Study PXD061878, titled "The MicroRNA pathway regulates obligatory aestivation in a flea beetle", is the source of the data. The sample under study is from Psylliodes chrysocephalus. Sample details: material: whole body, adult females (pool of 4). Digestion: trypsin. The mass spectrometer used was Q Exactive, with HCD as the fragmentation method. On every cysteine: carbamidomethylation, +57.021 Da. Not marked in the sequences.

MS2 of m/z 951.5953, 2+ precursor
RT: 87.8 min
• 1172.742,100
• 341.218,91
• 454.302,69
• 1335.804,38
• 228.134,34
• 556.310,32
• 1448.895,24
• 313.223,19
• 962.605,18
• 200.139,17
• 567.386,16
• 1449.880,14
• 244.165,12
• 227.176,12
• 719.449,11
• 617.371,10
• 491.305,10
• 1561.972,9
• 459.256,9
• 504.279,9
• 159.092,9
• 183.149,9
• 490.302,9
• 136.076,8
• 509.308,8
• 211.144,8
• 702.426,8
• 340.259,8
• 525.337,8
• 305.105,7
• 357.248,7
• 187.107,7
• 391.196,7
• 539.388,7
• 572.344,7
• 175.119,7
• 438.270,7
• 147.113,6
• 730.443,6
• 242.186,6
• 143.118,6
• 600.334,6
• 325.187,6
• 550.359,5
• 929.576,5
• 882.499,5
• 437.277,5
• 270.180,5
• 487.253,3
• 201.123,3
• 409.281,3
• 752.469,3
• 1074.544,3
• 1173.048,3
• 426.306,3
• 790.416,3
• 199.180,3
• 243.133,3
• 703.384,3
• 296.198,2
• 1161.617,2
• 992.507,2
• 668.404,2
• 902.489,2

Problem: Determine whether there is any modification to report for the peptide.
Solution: No modifications to list.

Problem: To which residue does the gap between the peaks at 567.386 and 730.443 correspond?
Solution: Here the gap is 163.057, a match for tyrosine (Y) with its residue mass of 163.063.

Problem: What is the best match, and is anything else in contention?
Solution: NLLILYPLPINLAPLPK
Conf.: high
Other contenders: none

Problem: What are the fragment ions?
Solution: 147.11 -> y_1; 244.17 -> y_2; 357.25 -> y_3; 525.34 -> y_5; 752.47 -> y_7; 962.61 -> y_9; 1172.74 -> y_11; 1335.80 -> y_12; 668.40 -> y_12^2+; 1561.97 -> y_14; 228.13 -> b_2; 341.22 -> b_3; 454.30 -> b_4; 567.39 -> b_5; 730.44 -> b_6; 1448.90 -> b_13; 437.28 -> b_4-NH3; 550.36 -> b_5-NH3; 200.14 -> a_2; 313.22 -> a_3; 426.31 -> a_4; 539.39 -> a_5; 183.15 -> internal PL-CO; 199.18 -> internal LL-CO; 211.14 -> internal PL; 227.18 -> internal LL; 325.19 -> internal PIN; 340.26 -> internal LLI; 438.27 -> internal LPIN; 509.31 -> internal PINLA; 136.08 -> immonium Y